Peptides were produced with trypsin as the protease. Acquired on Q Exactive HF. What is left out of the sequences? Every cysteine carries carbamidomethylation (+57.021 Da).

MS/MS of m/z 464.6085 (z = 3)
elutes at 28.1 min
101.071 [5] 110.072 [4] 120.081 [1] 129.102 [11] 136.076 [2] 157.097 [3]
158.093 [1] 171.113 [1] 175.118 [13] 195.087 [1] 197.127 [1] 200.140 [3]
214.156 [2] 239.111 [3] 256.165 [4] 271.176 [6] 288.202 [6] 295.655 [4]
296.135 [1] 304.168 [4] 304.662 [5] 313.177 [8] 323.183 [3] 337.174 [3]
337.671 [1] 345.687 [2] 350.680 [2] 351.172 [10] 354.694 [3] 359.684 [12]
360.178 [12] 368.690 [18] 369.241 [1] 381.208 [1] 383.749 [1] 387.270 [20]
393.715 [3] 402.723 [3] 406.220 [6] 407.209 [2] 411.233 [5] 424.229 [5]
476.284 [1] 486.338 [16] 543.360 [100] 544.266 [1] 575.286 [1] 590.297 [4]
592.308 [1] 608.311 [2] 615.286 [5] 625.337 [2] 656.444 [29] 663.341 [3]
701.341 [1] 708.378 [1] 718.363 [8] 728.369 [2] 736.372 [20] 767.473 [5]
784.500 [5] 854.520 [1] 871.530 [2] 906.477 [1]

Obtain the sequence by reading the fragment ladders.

A neutral mass of 1390.804 Da follows from the precursor at m/z 464.6085 with charge 3+.

The y ions, taken from the C-terminus, build up from water plus a proton (19.018):
y1 175.118: +156.100 = R
y2 288.202: +113.084 = L/I
y3 387.270: +99.068 = V
y4 486.338: +99.068 = V
y5 543.360: +57.022 = G
y6 656.444: +113.084 = L/I
y7 784.500: +128.056 = Q
y8 871.530: +87.030 = S
What is left from the last y ion to MH+: 520.28 = a gap, not read here

b-ion series, N-terminus onward, starting at 1.007 (a proton):
b? 323.183: +322.176 = a gap, not read here
b? 424.229: +101.046 = T
b? 608.311: +184.082 = a gap consistent with P + S
b? 736.372: +128.061 = Q
b? 906.477: +170.105 = a gap consistent with A + V, or G + L/I

The complement of y 871.530 lies 97.06 from b 424.229: P

Putting the steps together: [322.176 Da]TPSQLGVVLR. This is not a full sequence. Any L could be I.

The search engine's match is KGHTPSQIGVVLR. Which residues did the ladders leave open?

322.176 Da is KGH, whose residues add up to 322.175.
Peptide mass: 1390.804 Da (calculated).

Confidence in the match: 99%
Ions assigned:
175.118: y1 +R
288.202: y2 +L
387.270: y3 +V
486.338: y4 +V
543.360: y5 +G
656.444: y6 +I
784.500: y7 +Q
871.530: y8 +S
323.183: b3 +KGH
424.229: b4 +T
608.311: b6 +PS
304.662: b6²⁺
736.372: b7 +Q
368.690: b7²⁺
906.477: b9 +IG
158.093: y1-NH3
271.176: y2-NH3
767.473: y7-NH3
476.284: y9-NH3²⁺
406.220: b4-H2O
590.297: b6-H2O
295.655: b6-H2O²⁺
718.363: b7-H2O
359.684: b7-H2O²⁺
360.178: b7-NH3²⁺
708.378: a7
129.102: int(GV-CO)
157.097: int(GV)
171.113: int(IG)
195.087: int(GH)
239.111: int(HT)
256.165: int(GVV)
296.135: int(GHT)
101.071: immonium Q
110.072: immonium H